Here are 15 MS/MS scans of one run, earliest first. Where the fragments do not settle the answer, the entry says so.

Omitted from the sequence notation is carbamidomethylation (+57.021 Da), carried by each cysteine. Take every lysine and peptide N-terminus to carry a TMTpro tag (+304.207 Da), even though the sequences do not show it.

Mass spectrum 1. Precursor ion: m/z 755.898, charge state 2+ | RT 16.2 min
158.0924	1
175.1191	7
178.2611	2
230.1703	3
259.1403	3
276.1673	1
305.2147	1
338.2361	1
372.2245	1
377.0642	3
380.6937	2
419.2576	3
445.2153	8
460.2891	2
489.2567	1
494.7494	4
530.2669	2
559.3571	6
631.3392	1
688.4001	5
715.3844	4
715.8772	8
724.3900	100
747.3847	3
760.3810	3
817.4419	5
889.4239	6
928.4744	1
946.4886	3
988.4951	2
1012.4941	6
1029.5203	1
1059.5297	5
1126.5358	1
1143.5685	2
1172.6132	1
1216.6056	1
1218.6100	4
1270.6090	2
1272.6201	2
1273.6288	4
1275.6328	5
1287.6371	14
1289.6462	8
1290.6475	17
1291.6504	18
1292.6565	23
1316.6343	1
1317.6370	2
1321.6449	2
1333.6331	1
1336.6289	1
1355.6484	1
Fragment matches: -
Sequences that fit: unassigned

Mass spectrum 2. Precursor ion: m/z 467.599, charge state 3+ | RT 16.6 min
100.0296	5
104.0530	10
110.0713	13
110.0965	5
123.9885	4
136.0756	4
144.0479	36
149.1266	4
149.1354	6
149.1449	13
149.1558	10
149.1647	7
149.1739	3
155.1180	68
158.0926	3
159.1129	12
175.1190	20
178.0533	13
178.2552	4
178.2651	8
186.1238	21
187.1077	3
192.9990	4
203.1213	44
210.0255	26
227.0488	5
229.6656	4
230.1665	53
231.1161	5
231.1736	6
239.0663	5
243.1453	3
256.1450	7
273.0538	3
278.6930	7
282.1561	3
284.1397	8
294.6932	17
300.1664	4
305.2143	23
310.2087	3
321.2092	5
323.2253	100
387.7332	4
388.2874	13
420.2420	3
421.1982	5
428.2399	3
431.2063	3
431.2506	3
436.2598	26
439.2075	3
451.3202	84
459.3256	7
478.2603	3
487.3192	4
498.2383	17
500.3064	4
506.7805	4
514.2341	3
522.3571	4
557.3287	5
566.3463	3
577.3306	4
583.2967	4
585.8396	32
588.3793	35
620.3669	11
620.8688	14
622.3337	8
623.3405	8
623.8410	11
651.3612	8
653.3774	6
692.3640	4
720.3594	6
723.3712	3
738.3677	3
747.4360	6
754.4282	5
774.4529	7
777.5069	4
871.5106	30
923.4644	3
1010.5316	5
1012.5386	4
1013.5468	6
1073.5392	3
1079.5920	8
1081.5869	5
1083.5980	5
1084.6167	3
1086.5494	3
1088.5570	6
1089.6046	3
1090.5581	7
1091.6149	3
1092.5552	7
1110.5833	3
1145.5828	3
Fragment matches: -
Sequences that fit: unknown

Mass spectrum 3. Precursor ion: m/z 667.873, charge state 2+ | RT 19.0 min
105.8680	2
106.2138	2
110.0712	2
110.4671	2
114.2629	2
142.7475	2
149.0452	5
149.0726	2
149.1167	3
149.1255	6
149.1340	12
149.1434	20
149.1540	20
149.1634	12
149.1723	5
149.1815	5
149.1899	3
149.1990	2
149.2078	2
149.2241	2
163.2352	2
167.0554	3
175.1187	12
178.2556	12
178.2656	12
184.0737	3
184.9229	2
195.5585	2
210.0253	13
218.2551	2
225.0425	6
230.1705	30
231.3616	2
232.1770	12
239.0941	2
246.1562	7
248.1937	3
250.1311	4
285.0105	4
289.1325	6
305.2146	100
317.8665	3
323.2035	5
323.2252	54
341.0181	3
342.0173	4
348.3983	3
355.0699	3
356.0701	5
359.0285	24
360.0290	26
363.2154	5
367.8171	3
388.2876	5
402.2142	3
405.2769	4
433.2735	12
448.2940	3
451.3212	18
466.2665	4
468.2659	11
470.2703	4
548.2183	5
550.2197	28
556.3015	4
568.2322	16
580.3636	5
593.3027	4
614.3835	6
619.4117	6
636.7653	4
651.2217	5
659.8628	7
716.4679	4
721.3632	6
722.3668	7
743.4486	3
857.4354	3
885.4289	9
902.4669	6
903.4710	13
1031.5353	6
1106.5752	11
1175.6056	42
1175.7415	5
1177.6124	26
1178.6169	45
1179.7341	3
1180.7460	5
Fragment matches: -
Sequences that fit: no reliable match

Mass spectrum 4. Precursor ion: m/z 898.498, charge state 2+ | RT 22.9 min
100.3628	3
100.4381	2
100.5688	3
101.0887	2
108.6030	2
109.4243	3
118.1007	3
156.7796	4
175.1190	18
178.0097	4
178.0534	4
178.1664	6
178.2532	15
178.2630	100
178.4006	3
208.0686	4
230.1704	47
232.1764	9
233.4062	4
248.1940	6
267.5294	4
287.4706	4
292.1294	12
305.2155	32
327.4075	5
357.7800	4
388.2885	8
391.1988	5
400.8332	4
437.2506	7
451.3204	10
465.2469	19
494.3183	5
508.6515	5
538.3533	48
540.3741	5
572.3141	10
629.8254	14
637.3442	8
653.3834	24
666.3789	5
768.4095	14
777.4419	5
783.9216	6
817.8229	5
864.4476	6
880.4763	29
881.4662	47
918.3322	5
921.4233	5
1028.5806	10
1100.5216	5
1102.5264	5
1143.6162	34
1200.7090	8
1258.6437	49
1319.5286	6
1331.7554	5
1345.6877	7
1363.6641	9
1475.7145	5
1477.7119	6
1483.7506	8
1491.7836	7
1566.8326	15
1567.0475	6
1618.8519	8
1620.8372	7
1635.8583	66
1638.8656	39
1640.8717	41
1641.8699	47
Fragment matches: [(305.2155, "cleaved tag"), (437.2506, "a1"), (451.3204, "y1"), (465.2469, "b1"), (538.3533, "y2"), (572.3141, "b4²⁺"), (629.8254, "b5²⁺"), (653.3834, "y3"), (666.3789, "y6²⁺"), (768.4095, "y4"), (1028.5806, "b3"), (1143.6162, "b4"), (1200.7090, "y5"), (1258.6437, "b5"), (1331.7554, "y6"), (1345.6877, "b6")]
Sequences that fit:
#1 CMKDDSK (confident, 99%)

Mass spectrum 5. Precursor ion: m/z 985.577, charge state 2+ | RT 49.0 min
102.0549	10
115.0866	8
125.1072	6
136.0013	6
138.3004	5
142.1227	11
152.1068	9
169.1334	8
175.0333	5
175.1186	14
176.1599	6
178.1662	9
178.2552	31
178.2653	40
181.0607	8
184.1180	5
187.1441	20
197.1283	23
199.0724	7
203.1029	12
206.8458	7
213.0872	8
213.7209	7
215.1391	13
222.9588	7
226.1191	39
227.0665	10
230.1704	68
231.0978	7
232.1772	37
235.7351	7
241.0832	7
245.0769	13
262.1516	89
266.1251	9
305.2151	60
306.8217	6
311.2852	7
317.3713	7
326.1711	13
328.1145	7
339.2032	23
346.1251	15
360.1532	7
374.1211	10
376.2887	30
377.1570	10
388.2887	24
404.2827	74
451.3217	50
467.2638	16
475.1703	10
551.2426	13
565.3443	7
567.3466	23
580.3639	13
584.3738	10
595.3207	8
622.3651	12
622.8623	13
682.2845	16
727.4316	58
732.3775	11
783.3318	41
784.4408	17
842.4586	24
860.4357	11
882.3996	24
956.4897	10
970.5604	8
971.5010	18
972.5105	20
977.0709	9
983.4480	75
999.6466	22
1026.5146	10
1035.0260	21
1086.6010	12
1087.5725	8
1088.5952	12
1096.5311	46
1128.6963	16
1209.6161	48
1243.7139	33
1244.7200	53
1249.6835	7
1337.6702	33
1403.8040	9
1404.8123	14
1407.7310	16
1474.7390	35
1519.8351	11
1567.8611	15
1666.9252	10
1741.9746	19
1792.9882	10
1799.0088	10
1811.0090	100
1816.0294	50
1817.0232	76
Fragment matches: [(102.0549, "E immonium"), (305.2151, "cleaved tag"), (376.2887, "a1"), (404.2827, "b1"), (451.3217, "y1"), (567.3466, "b2"), (580.3639, "y2"), (622.3651, "b5²⁺"), (622.8623, "b5²⁺ 13C"), (727.4316, "y3"), (842.4586, "y4"), (971.5010, "y5"), (972.5105, "y5 13C"), (977.0709, "parent-NH3²⁺"), (999.6466, "b3"), (1128.6963, "b4"), (1243.7139, "b5"), (1403.8040, "y6"), (1404.8123, "y6 13C"), (1519.8351, "b7")]
Sequences that fit:
#1 VYKEDFEK (confident, 99%)

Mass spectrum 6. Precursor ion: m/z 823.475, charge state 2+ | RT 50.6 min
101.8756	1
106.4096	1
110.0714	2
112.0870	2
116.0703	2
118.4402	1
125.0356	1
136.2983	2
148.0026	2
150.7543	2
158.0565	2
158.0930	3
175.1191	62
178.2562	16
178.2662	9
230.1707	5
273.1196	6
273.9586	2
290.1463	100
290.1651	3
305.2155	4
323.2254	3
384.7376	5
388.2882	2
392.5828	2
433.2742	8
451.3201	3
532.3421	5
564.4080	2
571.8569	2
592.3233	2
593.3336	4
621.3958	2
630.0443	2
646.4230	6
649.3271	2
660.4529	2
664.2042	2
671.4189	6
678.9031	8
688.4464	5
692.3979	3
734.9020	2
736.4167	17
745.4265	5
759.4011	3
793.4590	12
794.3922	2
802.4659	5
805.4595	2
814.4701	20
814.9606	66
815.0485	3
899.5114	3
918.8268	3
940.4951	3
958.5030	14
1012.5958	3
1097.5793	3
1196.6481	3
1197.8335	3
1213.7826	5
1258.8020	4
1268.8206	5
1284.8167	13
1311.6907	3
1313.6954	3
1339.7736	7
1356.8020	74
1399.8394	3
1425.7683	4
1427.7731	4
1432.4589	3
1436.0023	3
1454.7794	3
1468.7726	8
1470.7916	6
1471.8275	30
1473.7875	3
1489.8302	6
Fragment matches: [(112.0870, "R-NH3 immonium"), (158.0930, "y1-NH3"), (175.1191, "y1"), (273.1196, "y2-NH3"), (290.1463, "y2"), (305.2155, "cleaved tag"), (433.2742, "b1"), (532.3421, "b2"), (571.8569, "b7²⁺"), (621.3958, "b8²⁺"), (660.4529, "a3"), (671.4189, "b3-NH3"), (678.9031, "b9²⁺"), (688.4464, "b3"), (736.4167, "b10²⁺"), (814.4701, "parent-H2O²⁺"), (814.9606, "parent-NH3²⁺"), (899.5114, "b5-NH3"), (940.4951, "y8-H2O"), (958.5030, "y8"), (1012.5958, "b6-NH3"), (1097.5793, "y9-NH3"), (1196.6481, "y10-NH3"), (1339.7736, "b9-NH3"), (1356.8020, "b9"), (1471.8275, "b10")]
Sequences that fit:
#1 QVRPMLLVDDR (confident, 99%)

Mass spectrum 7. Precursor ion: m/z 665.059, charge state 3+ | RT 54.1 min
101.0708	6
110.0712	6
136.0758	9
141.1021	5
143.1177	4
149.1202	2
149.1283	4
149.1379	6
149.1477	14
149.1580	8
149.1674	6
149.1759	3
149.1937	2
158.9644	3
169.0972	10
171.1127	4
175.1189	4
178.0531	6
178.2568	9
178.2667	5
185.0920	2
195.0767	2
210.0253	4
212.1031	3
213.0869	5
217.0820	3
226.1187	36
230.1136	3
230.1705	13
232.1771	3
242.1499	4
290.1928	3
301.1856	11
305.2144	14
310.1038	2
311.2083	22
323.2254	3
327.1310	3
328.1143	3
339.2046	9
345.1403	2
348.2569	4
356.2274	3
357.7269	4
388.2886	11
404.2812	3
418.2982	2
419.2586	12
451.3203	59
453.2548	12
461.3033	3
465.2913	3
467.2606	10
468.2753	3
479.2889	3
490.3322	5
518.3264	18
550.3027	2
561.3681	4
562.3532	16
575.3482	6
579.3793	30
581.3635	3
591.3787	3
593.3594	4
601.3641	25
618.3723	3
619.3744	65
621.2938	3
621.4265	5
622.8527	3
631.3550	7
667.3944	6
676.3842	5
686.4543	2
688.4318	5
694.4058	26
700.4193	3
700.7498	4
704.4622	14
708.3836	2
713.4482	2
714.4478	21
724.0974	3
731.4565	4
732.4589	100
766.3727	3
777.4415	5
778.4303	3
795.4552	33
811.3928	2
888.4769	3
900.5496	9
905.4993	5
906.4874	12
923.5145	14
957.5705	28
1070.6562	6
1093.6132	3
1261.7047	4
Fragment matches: -
Sequences that fit: no confident match

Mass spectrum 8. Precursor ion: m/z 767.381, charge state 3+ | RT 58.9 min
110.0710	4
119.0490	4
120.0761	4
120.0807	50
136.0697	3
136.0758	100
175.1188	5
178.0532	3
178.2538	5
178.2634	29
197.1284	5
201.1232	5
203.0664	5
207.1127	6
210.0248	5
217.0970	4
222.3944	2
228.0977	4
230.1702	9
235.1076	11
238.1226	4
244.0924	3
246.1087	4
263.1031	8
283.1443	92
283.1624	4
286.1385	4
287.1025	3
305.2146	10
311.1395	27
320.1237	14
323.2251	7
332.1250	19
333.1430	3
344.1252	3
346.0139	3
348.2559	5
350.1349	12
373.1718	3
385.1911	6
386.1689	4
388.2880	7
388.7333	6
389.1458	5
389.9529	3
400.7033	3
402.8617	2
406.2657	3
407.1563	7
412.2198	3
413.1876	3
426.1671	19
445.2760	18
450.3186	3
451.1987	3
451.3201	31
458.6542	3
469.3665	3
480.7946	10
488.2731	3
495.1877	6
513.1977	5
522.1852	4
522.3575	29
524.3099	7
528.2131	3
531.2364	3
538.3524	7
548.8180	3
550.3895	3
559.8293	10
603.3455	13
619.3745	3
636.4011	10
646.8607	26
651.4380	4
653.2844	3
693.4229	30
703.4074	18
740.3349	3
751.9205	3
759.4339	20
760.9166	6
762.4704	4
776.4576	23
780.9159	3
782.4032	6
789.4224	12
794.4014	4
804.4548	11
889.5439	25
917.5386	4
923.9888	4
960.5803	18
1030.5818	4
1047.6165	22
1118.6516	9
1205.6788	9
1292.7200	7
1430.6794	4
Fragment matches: -
Sequences that fit: unidentified

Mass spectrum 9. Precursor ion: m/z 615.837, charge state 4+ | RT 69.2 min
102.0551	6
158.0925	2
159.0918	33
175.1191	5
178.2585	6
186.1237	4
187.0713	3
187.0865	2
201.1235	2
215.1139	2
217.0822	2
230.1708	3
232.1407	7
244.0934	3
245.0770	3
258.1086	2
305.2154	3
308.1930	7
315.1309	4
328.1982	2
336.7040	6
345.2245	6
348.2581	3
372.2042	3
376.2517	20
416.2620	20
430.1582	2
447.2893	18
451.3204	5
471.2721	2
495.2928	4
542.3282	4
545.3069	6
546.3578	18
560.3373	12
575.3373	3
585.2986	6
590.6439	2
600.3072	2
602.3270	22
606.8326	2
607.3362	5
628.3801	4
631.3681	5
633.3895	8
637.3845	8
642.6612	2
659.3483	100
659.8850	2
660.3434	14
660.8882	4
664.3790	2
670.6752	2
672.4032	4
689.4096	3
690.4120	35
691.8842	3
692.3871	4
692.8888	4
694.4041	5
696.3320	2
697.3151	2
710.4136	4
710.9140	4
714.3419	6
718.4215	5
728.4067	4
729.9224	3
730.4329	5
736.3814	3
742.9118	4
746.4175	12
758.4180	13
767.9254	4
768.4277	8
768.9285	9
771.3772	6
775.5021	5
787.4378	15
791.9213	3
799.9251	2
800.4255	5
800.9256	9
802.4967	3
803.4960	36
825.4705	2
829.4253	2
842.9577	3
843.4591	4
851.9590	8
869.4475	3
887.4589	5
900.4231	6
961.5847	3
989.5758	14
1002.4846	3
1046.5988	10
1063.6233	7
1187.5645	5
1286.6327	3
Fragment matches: -
Sequences that fit: not identified

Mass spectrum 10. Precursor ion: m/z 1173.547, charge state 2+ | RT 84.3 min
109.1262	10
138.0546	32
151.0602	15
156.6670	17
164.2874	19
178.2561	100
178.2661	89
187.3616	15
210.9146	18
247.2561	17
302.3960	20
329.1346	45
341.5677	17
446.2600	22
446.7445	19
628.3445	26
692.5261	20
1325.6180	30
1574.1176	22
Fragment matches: -
Sequences that fit: none found

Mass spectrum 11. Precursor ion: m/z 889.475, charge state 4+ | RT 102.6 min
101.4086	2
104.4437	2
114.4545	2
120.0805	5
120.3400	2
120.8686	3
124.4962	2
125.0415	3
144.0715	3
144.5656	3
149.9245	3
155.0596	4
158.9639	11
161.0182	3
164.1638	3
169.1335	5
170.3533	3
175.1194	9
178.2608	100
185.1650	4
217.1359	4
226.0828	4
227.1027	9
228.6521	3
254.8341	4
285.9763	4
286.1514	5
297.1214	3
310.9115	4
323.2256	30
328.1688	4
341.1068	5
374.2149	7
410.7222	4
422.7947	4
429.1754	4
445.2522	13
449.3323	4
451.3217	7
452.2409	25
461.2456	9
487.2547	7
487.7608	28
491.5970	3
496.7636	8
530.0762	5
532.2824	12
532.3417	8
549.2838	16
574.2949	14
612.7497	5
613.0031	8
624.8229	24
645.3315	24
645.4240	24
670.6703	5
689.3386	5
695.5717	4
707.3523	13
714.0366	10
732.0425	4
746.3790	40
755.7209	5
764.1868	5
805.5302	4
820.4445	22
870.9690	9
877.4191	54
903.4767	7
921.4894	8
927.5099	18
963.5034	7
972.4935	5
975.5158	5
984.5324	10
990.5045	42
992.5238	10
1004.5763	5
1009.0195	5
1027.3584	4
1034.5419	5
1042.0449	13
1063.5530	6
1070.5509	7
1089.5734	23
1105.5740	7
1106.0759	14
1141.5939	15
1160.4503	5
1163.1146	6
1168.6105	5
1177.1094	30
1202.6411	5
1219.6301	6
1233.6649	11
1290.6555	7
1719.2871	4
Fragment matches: -
Sequences that fit: unknown

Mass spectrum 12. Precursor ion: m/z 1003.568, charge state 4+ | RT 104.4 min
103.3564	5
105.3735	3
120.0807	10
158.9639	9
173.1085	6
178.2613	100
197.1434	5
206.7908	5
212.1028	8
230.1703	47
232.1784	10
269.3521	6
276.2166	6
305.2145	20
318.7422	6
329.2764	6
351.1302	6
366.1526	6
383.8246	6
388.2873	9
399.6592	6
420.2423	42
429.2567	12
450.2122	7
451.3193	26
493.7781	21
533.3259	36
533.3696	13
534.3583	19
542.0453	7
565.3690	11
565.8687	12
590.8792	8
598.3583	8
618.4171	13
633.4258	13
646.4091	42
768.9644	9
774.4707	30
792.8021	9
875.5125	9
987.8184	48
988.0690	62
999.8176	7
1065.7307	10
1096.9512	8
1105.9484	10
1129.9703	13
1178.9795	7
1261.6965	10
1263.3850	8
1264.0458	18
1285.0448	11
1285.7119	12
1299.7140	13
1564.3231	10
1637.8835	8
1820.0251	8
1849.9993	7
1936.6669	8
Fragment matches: [(120.0807, "F immonium"), (305.2145, "cleaved tag"), (420.2423, "b1"), (451.3193, "y1"), (533.3259, "b2"), (533.3696, "y4-CH4SO²⁺"), (534.3583, "y2-CH4SO"), (565.3690, "y4²⁺"), (565.8687, "y4²⁺ 13C"), (598.3583, "y2"), (618.4171, "a3"), (633.4258, "y3-CH4SO"), (646.4091, "b3"), (774.4707, "b4"), (875.5125, "b5"), (1065.7307, "y4-CH4SO"), (1261.6965, "b9")]
Sequences that fit:
#1 DLLQTELSGFLDVQKDADAVDKVM(ox)K (probable, 90%)

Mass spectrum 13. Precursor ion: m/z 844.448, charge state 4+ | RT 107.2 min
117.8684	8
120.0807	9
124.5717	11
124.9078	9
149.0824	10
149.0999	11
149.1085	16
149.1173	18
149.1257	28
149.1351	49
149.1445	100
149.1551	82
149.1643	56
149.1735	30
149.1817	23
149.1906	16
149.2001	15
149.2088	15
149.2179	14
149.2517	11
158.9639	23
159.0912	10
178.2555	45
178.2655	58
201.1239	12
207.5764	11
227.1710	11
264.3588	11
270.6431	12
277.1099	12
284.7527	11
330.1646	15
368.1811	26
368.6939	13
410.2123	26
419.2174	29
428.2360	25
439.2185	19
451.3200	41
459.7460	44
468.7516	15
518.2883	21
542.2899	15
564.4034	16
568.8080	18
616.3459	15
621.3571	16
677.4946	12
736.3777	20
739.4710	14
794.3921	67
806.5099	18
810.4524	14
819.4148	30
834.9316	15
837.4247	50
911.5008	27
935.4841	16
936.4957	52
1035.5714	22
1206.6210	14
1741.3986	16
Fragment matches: [(159.0912, "W immonium"), (330.1646, "internal TLD"), (451.3200, "y1"), (621.3571, "b3"), (736.3777, "b4"), (810.4524, "y4"), (819.4148, "b5-H2O"), (834.9316, "y11²⁺"), (837.4247, "b5"), (911.5008, "y5"), (936.4957, "b6"), (1035.5714, "b7"), (1206.6210, "y8")]
Sequences that fit:
#1 STQDTVVTLDALSAYWIASHTTEEK (probable, 90%)

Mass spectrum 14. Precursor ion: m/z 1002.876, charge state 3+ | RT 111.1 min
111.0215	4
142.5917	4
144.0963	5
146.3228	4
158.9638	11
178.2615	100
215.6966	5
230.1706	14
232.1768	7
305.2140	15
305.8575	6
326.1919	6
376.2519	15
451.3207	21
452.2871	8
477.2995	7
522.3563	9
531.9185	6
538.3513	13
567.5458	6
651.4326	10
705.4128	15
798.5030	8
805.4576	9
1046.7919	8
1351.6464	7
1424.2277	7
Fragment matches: [(305.2140, "cleaved tag"), (376.2519, "b1"), (451.3207, "y1"), (477.2995, "b2"), (538.3513, "y2"), (651.4326, "y3"), (705.4128, "b4"), (798.5030, "y4"), (1351.6464, "b10")]
Sequences that fit:
#1 ATLDAEEMADFYKDFLSK (probable, 90%)

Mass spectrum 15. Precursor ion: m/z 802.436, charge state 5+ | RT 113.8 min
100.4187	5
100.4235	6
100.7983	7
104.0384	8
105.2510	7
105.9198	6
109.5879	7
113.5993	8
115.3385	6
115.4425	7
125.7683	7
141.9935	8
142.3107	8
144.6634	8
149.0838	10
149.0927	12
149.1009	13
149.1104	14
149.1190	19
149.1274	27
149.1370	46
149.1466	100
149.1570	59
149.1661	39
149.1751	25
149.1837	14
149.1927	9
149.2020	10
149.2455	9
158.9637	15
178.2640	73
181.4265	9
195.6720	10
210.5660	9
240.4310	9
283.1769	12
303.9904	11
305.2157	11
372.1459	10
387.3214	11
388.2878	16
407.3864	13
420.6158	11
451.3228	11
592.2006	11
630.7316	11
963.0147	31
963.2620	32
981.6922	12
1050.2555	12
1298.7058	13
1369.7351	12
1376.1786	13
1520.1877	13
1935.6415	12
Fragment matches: -
Sequences that fit: no peptide assigned

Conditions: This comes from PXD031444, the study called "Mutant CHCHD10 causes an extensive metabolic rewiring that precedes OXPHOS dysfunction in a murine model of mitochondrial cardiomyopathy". The sample originates from Mus musculus. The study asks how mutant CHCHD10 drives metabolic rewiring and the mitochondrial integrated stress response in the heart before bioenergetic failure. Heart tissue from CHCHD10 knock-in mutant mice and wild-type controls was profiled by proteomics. Experimental condition: material: heart. For digestion, trypsin was used. Tandem mass spectra were obtained on Orbitrap Fusion Lumos by means of HCD fragmentation.